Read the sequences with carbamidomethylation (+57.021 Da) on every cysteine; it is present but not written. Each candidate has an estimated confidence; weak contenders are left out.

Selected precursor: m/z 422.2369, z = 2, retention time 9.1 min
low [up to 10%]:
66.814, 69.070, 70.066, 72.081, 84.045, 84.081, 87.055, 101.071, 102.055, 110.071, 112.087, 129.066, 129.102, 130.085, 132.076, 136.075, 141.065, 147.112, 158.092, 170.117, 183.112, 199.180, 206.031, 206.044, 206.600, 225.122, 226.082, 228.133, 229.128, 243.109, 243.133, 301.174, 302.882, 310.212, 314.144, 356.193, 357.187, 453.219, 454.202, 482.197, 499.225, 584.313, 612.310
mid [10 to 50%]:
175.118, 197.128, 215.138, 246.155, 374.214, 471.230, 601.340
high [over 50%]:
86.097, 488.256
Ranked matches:
- ELINQAR (confident, 99%)
Modifications: none | Precursor error: -2.1 ppm | Intensity explained: 79% | Backbone bonds with an ion: 5 of 6 | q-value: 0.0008 | Species: Mus musculus | Observed mass: 842.459 Da
Matched peaks:
84.05,E-H2O immonium
86.10,L/I immonium
87.06,N immonium
101.07,Q immonium
102.06,a1+
112.09,R-NH3 immonium
158.09,y1-NH3+
175.12,y1+
215.14,a2+
225.12,b2-H2O+
228.13,IN internal
229.13,y2-NH3+
243.11,NQ internal
243.13,b2+
246.16,y2+
301.17,y5++
314.14,NQA internal
356.19,INQ internal
357.19,y3-NH3+
374.21,y3+
471.23,y4-NH3+
488.26,y4+
584.31,y5-NH3+
601.34,y5+

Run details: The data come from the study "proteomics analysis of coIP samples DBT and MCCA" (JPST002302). The sample was prepared from Mus musculus. Conditions of this sample: genotype: wild type; treatment: anti-MCCA antibody pull-down. The enzyme used for digestion was trypsin. Peptides were fragmented with HCD and the spectra were recorded on Q Exactive.